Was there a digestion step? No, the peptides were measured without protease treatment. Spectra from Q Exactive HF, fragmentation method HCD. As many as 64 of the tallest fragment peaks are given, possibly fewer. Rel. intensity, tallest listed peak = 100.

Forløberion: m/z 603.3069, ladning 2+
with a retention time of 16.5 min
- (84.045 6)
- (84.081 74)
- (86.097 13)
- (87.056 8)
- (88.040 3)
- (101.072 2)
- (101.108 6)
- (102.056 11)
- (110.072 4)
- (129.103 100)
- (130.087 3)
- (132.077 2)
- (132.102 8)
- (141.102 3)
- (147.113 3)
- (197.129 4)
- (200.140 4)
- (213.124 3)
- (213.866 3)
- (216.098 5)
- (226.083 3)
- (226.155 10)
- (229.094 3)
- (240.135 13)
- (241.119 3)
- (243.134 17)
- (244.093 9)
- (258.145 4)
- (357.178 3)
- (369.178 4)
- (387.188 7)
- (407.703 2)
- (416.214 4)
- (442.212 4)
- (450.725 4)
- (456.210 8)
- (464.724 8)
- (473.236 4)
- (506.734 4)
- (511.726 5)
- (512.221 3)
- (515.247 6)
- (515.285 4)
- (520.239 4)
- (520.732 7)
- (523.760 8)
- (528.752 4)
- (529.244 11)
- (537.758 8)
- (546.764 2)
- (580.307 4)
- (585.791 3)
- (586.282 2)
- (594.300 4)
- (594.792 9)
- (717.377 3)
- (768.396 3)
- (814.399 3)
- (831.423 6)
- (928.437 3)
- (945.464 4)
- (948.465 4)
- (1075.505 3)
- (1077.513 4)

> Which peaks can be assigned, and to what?
84.045 → Imm-E-H2O
84.081 → Imm-K-NH3
86.097 → Imm-L/I
87.056 → Imm-N
101.108 → a1
102.056 → Imm-E
132.102 → y1
240.135 → b2-H2O
241.119 → b2-NH3
243.134 → y2-H2O
258.145 → b2
357.178 → y3-H2O
369.178 → b3-H2O
387.188 → b3
407.703 → b7-NH3^2
416.214 → b7^2
464.724 → b8-NH3^2
473.236 → b8^2
515.285 → b4
528.752 → b9-H2O^2
529.244 → b9-NH3^2
537.758 → b9^2
594.300 → p-H2O^2
594.792 → p-NH3^2
717.377 → b6
814.399 → b7-NH3
831.423 → b7
928.437 → b8-NH3
945.464 → b8
948.465 → y8
1077.513 → y9

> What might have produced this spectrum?
KEEKTTNNEL 99%

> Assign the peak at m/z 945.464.
The peak at m/z 945.464 is the ion b8, which here means the first 8 residues (KEEKTTNN), charge 1+.

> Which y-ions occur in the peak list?
y1, y8 and y9.

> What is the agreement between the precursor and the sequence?
Calc. m/z 603.3040, error +4.7 ppm.

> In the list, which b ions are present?
b2, b3, b4, b6, b7, b8 and b9.